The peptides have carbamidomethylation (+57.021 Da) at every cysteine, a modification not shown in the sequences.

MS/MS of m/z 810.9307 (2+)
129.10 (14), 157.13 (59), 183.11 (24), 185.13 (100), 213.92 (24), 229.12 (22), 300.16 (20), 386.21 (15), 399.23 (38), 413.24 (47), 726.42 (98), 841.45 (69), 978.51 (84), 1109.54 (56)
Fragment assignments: y(4) = 386.21; y(8) = 726.42; y(9) = 841.45; y(10) = 978.51; y(11) = 1109.54; b(2) = 185.13; b(4) = 413.24; a(2) = 157.13; internal-LD = 229.12; internal-ALD = 300.16
Match: LALDVMHDGLVAGGPR (confidence 90%)
Calculated monoisotopic mass: 1619.8454 Da
Explained intensity: 85%
Residues the ladder does not order: L1-A2, L3-D4, G9-A12, G13-R16

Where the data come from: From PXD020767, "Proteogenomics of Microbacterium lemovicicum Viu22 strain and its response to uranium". The sample was sourced from Microbacterium sp. LEw-1055. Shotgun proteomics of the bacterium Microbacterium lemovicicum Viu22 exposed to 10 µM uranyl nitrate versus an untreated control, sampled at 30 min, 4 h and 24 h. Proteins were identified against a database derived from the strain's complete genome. The sample: strain: Viu22. enzyme=trypsin. The experiment used Q Exactive HF as its mass spectrometer.